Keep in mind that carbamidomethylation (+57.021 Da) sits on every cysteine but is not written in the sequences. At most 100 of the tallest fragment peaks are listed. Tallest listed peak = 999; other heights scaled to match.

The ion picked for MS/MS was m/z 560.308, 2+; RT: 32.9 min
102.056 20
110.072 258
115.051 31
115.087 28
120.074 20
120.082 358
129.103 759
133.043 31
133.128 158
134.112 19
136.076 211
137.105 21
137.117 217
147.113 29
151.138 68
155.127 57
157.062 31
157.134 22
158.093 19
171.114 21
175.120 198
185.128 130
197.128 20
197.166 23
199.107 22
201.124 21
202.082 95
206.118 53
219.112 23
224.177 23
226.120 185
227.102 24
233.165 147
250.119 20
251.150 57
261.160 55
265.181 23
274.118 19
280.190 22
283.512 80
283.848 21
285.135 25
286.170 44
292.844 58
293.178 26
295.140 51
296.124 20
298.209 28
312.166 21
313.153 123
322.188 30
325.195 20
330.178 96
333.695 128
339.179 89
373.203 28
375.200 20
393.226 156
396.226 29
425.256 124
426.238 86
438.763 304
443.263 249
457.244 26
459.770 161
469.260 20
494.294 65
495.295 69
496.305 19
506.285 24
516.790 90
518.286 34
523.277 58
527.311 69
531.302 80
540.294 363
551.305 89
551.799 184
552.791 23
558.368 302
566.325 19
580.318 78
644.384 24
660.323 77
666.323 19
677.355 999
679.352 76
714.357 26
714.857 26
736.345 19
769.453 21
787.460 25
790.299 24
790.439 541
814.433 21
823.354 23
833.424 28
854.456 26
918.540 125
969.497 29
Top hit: SNKLHFAFR
Confidence: 0.99
Elemental formula: C52H78N16O12 | Matched intensity: 51% | Protein: Calcineurin B homologous protein 1 (CHP1, Q99653) | Residues: 112-120 | Taxon: Homo sapiens | Residues whose order the peaks leave open: none
Ion assignments:
y1	175.120
y2	322.188
y3	393.226
y4	540.294
y5	677.355
y5++	339.179
y6	790.439
y7	918.540
y7++	459.770
y8++	516.790
b2	202.082
b3	330.178
b4	443.263
b5	580.318
y1-NH3	158.093
y5-NH3	660.323
b3-H2O	312.166
b3-NH3	313.153
b4-H2O	425.256
b4-NH3	426.238
parent-H2O++	551.305
parent-NH3++	551.799
internal FA	219.112
internal LH	251.150
internal HF	285.135
internal LHFA	469.260
imm(H)	110.072
imm(F)	120.082

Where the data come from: Species sampled: Homo sapiens. Recorded for this sample: extract: whole proteome; method: triplex SILAC (light/medium/heavy), basic reversed-phase fractionation, Q Exactive; silac mix: light DMSO, medium lenalidomide 1 uM, heavy lenalidomide 10 uM; fraction: 14. The proteins underwent trypsin digestion. The experiment used HCD for fragmentation.